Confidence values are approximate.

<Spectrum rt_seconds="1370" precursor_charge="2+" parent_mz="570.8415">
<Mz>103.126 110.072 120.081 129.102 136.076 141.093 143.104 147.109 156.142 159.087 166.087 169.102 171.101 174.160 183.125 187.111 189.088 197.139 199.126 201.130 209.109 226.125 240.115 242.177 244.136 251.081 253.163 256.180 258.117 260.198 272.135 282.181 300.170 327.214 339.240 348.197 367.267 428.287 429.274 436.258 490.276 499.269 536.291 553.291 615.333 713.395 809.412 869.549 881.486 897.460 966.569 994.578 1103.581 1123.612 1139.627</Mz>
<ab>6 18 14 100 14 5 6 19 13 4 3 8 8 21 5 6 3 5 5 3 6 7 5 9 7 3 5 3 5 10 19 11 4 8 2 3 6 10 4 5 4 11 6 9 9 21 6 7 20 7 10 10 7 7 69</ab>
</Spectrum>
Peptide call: RN[Deamidated]QVTLPALK
Match confidence: 99%
Molecular formula: C50H89N15O15 | Theoretical neutral mass: 1139.6663 Da | Mass error: +1.9 ppm | Explained intensity: 39% | Cleavages seen: 5 of 9 | Residues whose order the peaks leave open: R1-N2, Q3-V4, T5-L6, P7-A8
Identified fragments:
129.10 y1-H2O+
260.20 y2+
272.14 b2+
282.18 internal LPA
348.20 b6-H2O++
428.29 y4+
499.27 b4+
713.40 b6+
869.55 y8+
881.49 b8+
966.57 y9-H2O+
994.58 b9+

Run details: Proteins were cut into peptides with trypsin.